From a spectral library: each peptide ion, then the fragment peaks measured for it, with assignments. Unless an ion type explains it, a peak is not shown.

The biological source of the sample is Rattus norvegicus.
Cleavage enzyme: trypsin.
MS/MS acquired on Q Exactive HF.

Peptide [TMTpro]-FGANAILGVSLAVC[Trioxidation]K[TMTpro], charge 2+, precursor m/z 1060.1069
120.081	3	imm F
305.215	9	cleaved tag
424.289	2	a1
451.320	100	y1
452.283	8	b1
509.304	3	b2
580.341	5	b3
584.304	8	y2-18
602.314	37	y2
666.390	1	a4
694.385	11	b4
701.381	6	y3
737.429	4	a5
765.422	27	b5
772.421	4	y4
850.510	5	a6
878.506	34	b6
885.505	2	y5
972.540	3	y6
991.590	22	b7
1048.612	19	b8
1119.684	3	a9
1147.680	19	b9
1216.702	4	b10-18
1234.713	9	b10
1329.786	8	b11-18
1347.797	4	b11
1418.835	13	b12
1517.901	11	b13
Conf.: 90%

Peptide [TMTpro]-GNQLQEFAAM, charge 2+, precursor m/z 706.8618
115.086	2	int AA-28
120.081	35	imm F
143.081	2	int AA
150.058	12	y1
191.118	3	int FA-28
219.113	5	int FA
221.095	6	y2
230.113	3	int QE-28
240.098	4	int QE-18
242.150	6	int QL
249.123	4	int EF-28
258.108	21	int QE
277.118	3	int EF
305.214	3	cleaved tag
330.145	2	int EFA-18
348.155	2	int EFA
362.236	3	b1
371.192	3	int LQE
405.177	2	int QEF
476.279	9	b2
576.342	6	a3
587.310	2	b3-17
604.337	100	b3
689.426	9	a4
700.394	4	b4-17
717.421	83	b4
817.485	3	a5
828.453	4	b5-17
845.479	30	b5
946.528	4	a6
957.495	4	b6-17
974.522	54	b6
1121.592	3	b7
Conf.: 99%

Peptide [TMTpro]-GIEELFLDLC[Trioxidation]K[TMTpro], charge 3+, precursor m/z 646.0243
120.081	65	imm F
201.123	5	int LD-28
229.118	4	int LD
233.165	6	int LF-28
259.093	2	int EE
261.160	3	int LF
305.214	8	cleaved tag
362.236	3	b1
376.187	6	int FLD
447.325	2	a2
451.320	89	y1
475.320	11	b2
576.368	2	a3
584.303	4	y2-18
602.314	23	y2
604.362	19	b3
705.410	6	a4
715.397	6	y3
733.405	100	b4
818.495	8	a5
828.478	2	b5-18
830.423	5	y4
846.489	71	b5
943.508	2	y5
965.562	4	a6
993.558	18	b6
1221.669	3	b8
Conf.: 90%